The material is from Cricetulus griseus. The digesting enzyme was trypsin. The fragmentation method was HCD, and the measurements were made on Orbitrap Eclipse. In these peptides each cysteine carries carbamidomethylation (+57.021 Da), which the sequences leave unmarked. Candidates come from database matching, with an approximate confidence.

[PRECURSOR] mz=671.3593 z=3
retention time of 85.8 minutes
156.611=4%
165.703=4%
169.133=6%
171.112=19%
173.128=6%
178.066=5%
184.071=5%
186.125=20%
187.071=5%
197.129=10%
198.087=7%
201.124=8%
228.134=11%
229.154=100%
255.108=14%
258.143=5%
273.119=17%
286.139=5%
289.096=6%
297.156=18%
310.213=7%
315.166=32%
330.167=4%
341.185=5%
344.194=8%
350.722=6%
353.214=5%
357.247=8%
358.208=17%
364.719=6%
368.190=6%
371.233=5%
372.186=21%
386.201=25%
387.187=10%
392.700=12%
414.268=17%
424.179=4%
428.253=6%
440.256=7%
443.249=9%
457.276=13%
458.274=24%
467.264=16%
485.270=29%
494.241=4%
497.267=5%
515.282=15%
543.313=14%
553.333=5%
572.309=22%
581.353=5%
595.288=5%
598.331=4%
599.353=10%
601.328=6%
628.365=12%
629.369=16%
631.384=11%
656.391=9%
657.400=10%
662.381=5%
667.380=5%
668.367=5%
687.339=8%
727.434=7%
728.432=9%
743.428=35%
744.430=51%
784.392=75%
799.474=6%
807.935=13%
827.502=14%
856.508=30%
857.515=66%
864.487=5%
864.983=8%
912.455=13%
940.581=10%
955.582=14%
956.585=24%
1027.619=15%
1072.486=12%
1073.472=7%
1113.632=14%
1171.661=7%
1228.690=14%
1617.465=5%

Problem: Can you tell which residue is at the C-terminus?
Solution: R (arginine).

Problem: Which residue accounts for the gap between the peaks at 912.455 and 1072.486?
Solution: The gap equals 160.031 and corresponds to cysteine (C) with carbamidomethylation, which has a residue mass of 160.031.

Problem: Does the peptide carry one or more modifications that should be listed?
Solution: No, none.

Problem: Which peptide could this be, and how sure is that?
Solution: LKELFPVLCQPDNPSVR
How sure: almost certain

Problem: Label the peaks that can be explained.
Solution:
310.21  int PVL
344.19  y3-NH3+
353.21  b3-H2O+
364.72  b6++
371.23  b3+
392.70  y7++
424.18  int PDNP
440.26  y4-H2O+
458.27  y4+
572.31  y5+
631.38  b5+
687.34  y6+
728.43  b6+
784.39  y7+
827.50  b7+
912.46  y8+
940.58  b8+
1072.49  y9+
1228.69  b10+
Looks chimeric with: LGGSAVISLEGKPL, charge 2, m/z 670.89; its peaks: b2+ 171.11, b3+ 228.13, y2+ 229.15, b4+ 315.17, y3+ 357.25, b5+ 386.20, y4+ 414.27, b6+ 485.27, y5+ 543.31, y7+ 743.43, y8+ 856.51, y9+ 955.58